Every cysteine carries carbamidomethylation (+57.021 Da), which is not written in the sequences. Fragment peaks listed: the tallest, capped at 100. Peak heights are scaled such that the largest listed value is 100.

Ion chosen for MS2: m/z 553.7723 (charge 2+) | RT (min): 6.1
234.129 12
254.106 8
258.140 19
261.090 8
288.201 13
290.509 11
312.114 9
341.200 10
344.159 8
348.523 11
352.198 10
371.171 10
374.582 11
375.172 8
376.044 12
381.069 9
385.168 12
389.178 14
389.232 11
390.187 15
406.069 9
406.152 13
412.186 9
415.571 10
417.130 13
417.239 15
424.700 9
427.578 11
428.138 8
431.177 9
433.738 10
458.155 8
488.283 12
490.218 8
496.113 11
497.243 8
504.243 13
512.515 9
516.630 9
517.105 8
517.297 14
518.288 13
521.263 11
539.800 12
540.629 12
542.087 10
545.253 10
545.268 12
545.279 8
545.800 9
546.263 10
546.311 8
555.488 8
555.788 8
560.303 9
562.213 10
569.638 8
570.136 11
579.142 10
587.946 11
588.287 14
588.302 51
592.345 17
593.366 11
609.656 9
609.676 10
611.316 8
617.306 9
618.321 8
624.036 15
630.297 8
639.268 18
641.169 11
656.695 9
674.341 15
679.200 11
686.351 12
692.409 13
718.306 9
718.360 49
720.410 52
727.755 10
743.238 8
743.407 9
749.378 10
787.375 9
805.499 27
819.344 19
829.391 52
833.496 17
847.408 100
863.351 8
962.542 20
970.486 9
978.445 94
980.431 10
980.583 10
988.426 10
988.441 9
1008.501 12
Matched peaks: y2 = 288.201, y3 = 417.239, y4 = 488.283, y5 = 617.306, y6 = 718.360, y7 = 847.408, y8 = 978.445, b3 = 389.178, b4 = 490.218, b7 = 819.344, y7-H2O = 829.391, b3-H2O = 371.171, p-NH3++ = 545.268
Ranked matches:
  KMETEAELR	99%
Mods: none
Calculated mass: 1105.5438 Da
Precursor error: -12.4 ppm
Intensity explained: 28%
Bond coverage: 7 of 8
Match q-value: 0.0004
Observed mass: 1105.530 Da
Stretches of unproven order: L8-R9

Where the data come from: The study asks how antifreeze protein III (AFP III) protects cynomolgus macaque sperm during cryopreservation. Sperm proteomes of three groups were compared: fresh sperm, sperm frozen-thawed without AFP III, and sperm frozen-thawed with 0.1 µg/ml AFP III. Proteins were cut into peptides with trypsin. Instrument: timsTOF Pro.